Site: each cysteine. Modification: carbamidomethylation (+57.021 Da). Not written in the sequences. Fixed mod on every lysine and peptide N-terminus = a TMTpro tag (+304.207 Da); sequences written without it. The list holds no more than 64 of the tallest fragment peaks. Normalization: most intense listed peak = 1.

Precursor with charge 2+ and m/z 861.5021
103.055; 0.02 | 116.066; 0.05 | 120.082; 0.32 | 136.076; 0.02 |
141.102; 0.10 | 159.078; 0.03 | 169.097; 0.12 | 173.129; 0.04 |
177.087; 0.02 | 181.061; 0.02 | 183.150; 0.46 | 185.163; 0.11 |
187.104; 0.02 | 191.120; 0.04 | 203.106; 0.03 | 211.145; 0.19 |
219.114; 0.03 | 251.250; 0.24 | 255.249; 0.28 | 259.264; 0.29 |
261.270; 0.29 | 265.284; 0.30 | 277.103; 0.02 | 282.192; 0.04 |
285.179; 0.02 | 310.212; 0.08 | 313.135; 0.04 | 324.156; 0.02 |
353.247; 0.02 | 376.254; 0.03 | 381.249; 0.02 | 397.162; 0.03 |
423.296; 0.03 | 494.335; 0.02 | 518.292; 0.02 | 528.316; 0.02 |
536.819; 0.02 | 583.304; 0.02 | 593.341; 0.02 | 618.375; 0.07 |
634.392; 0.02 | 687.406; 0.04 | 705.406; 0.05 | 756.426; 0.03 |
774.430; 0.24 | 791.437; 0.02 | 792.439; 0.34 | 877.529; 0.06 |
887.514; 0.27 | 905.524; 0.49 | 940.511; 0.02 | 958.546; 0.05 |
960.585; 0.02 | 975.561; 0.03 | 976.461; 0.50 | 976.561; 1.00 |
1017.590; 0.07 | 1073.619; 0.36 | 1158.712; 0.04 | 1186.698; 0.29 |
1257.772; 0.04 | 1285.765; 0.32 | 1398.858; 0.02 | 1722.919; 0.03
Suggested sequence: ALESSIAPIVIFAS - 99%
Elemental formula: C74[13C]7H133N15[15N]2O23
Monoisotopic mass: 1720.9936 Da
Matched intensity: 66%
Bonds covered: 11 of 13
From protein: RuvB-like helicase (Ruvbl1, G3HIC5)
Residues: 318-331
Protein's organism: Cricetulus griseus
Measured neutral mass: 1720.990 Da
Labelled peaks:
y2 177.087
y3 324.156
y10 1017.590
b1 376.254
b3 618.375
b4 705.406
b5 792.439
b6 905.524
b7 976.561
b8 1073.619
b9 1186.698
b10 1285.765
b11 1398.858
y2-H2O 159.078
y5-H2O 518.292
b4-H2O 687.406
b5-H2O 774.430
b6-H2O 887.514
b7-H2O 958.546
a6 877.529
a10 1257.772
AP-CO internal 141.102
AP internal 169.097
PI-CO internal 183.150
PI internal 211.145
FA internal 219.114
PIV internal 310.212
APIV internal 381.249
PIVI internal 423.296
imm. F 120.082

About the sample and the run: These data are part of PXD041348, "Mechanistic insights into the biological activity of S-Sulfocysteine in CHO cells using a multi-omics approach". The sample material stems from Cricetulus griseus. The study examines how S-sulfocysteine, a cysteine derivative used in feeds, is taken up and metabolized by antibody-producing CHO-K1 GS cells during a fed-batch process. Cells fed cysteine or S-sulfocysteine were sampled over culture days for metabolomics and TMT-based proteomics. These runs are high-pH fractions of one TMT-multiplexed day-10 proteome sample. Conditions of this sample: run type: fraction series; strain: CHO-K1 GS; material: cells; extract: tryptic peptides, high pH reversed-phase fraction; fraction: fraction 3. Proteolysis was carried out with trypsin. Spectra from timsTOF Pro.